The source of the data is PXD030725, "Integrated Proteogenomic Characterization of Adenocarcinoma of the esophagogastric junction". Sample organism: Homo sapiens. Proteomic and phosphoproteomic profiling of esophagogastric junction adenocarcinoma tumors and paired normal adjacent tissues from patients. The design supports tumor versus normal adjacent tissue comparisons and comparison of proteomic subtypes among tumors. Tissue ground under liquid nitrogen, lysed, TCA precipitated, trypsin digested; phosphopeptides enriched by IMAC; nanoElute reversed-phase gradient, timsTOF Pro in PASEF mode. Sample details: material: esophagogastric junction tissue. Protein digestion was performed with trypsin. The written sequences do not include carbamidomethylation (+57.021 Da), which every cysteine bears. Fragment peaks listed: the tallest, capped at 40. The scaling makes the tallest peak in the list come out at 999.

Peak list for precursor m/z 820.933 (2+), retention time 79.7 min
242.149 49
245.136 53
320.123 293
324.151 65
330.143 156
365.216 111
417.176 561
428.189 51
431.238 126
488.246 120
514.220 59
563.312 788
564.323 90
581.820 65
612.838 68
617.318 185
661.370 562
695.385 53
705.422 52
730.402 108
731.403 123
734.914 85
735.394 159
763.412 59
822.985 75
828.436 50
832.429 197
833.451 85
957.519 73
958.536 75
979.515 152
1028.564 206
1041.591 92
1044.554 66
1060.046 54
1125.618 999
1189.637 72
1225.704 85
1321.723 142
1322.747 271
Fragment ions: 431.238: y3 +HFK, 617.318: y4 +W, 730.402: y5 +I, 957.519: y7 +NI, 1028.564: y8 +A, 1125.618: y9 +P, 563.312: y9²⁺, 1321.723: y11 +PV, 661.370: y11²⁺, 734.914: y12²⁺ +F, 763.412: y13²⁺ +G, 320.123: b3 +DGF, 417.176: b4 +P, 365.216: internal-PVPA, 695.385: internal-PANIIW
Best candidate: DGFPVPANIIWHFK
Confidence: very strong
Modified residues: none
Calculated mass: 1639.8511 Da
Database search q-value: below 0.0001
Protein: Polypeptide N-acetylgalactosaminyltransferase 4 (GALNT4, Q8N4A0)
Location: 521-534